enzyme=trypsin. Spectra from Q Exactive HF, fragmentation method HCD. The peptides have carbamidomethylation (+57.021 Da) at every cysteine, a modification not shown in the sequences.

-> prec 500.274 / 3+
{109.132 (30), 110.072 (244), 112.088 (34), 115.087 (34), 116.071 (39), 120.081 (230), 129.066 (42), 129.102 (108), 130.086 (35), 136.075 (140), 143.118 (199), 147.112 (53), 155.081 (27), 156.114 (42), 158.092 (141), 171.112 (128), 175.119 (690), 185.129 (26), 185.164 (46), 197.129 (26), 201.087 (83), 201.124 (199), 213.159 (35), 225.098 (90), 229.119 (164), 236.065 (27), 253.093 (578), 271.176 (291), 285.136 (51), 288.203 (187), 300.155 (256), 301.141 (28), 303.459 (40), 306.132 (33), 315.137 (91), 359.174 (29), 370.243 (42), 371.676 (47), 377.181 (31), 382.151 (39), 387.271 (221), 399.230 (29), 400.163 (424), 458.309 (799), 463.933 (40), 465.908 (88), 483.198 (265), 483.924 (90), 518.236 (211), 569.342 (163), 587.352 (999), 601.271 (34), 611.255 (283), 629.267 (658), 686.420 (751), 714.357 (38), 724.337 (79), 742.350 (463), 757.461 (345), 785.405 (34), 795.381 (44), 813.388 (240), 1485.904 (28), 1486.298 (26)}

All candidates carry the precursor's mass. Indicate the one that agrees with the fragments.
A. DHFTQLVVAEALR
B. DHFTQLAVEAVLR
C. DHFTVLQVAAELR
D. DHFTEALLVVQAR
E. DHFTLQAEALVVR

Candidate B.

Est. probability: 99%
Marked peaks: 175.119 = y1; 288.203 = y2; 387.271 = y3; 458.309 = y4; 587.352 = y5; 686.420 = y6; 757.461 = y7; 253.093 = b2; 400.163 = b3; 629.267 = b5; 315.137 = b5^2+; 742.350 = b6; 371.676 = b6^2+; 813.388 = b7; 158.092 = y1-NH3; 271.176 = y2-NH3; 370.243 = y3-NH3; 569.342 = y5-H2O; 382.151 = b3-H2O; 483.198 = b4-H2O; 611.255 = b5-H2O; 306.132 = b5-H2O^2+; 724.337 = b6-H2O; 795.381 = b7-H2O; 225.098 = a2; 601.271 = a5; 714.357 = a6; 143.118 = internal-AV-CO; 171.112 = internal-AV; 185.129 = internal-LA; 185.164 = internal-VL-CO; 201.087 = internal-EA; 201.124 = internal-VE-CO; 213.159 = internal-VL; 229.119 = internal-VE; 285.136 = internal-HF; 300.155 = internal-AVE; 359.174 = internal-FTQ-H2O; 377.181 = internal-FTQ; 110.072 = immonium H; 112.088 = immonium R-NH3; 120.081 = immonium F